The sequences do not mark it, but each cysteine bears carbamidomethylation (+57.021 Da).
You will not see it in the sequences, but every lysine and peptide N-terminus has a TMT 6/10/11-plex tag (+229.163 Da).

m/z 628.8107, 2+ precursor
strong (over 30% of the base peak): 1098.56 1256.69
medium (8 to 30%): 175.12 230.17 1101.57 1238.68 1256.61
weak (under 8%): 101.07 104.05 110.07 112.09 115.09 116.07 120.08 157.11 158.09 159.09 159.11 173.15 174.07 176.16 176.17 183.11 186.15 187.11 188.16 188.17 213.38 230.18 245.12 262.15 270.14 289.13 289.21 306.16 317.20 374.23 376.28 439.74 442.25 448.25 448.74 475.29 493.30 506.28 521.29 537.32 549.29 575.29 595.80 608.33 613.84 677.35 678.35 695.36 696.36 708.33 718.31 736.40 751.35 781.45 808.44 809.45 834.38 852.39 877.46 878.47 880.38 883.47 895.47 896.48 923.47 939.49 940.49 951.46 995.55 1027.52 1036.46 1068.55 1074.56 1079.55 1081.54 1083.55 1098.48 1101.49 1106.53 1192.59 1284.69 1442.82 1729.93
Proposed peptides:
- FGDSN[Deamidated]TVMR, 0.98
Theoretical neutral mass: 1255.6070 Da; Bond coverage: 6 of 8; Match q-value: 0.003; From protein: Desmoplakin (DSP, P15924); Location: 917-925; Organism: Homo sapiens; Observed mass: 1255.607 Da
Interpreted peaks: 175.12: y1, 230.17: tag ion, 1256.61: precursor, 158.09: y1-NH3, 506.28: y4, 751.35: b5, 708.33: y6, 852.39: b6, 521.29: a3, 549.29: b3, 112.09: imm(R-NH3), 289.13: y2-NH3, 120.08: imm(F), 880.38: y8, 104.05: imm(M), 834.38: b6-H2O, 951.46: b7, 923.47: a7, 306.16: y2, 157.11: y1-H2O

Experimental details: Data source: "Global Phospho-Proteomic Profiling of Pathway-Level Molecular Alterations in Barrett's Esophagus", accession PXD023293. Species: Homo sapiens. The sample: material: esophageal biopsy; multiplexed: Barrett's esophagus, paired adjacent normal and non-Barrett's control biopsies. Digestion was done with trypsin. The spectra were recorded on Q Exactive HF-X. Fragment m/z values are singly charged equivalents where a charge could be assigned, and as recorded otherwise.